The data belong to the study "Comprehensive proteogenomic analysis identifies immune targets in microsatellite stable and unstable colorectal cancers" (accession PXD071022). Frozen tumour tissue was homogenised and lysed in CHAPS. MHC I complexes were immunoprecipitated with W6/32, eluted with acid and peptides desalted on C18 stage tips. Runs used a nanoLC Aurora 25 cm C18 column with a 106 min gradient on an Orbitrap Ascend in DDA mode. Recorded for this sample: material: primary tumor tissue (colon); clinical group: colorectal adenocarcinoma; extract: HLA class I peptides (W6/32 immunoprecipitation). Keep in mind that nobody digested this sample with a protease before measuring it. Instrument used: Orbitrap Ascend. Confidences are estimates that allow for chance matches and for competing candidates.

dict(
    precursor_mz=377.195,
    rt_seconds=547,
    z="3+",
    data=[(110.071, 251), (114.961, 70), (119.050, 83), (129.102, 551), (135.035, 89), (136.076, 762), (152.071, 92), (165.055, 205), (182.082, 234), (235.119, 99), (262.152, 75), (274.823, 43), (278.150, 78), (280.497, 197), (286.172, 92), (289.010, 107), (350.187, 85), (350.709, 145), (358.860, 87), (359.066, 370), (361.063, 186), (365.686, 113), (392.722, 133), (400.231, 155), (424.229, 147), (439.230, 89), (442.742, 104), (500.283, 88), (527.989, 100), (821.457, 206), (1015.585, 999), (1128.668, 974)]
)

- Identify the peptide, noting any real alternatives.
  1) KKKNSNM[+15.9949]TY (99%)

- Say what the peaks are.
  129.102 (b2++) | 136.076 (imm. Y) | 182.082 (y1+) | 350.709 (b6++) | 424.229 (b7++)

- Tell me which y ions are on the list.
  y1.

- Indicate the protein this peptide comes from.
  ETS-related transcription factor Elf-3 (ELF3, P78545), residues 318 to 326.

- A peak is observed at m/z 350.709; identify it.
  Peak at m/z 350.709, assigned b6++: the first 6 residues (KKKNSN), charge 2+.

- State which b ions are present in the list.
  b2, b6 and b7.